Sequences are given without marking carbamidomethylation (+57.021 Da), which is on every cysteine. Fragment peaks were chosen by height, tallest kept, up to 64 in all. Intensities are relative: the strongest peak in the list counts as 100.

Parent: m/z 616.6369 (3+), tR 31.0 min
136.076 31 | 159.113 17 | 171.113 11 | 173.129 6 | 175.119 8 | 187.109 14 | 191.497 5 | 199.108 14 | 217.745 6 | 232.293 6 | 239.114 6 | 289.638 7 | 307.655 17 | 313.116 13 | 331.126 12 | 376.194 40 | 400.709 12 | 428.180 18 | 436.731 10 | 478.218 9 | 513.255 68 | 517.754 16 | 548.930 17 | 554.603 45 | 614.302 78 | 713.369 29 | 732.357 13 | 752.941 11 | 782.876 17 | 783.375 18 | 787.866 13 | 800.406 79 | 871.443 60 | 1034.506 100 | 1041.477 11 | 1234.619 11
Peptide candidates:
1) VSPTNN[Deamidated]TVYASVTHSNR, probability 50%
2) VSPTN[Deamidated]NTVYASVTHSNR, probability 45%
These differ only in where the modification sits.
Protein: SLAM family member 6 (SLAMF6, Q96DU3); Location: 277-293; Taxon: Homo sapiens
Fragment assignments under the best match:
y9 1034.506
y7 800.406
y5 614.302
y4 513.255
y8 871.443
y15(3+) 554.603
y3 376.194
imm Y 136.076
y6 713.369
y7-NH3 783.375
int(PTNN[Deamidated]) 428.180
y14(2+) 782.876
a2 159.113
y5(2+) 307.655
y9(2+) 517.754
int(PT) 199.108
b2 187.109
int(TNN[Deamidated]-H2O) 313.116
y13(2+) 732.357
int(TNN[Deamidated]) 331.126
y7(2+) 400.709
int(PT-CO) 171.113
b12 1234.619
y1 175.119
int(TH) 239.114

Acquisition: This sample is of Homo sapiens origin. Fragment ions were generated by HCD.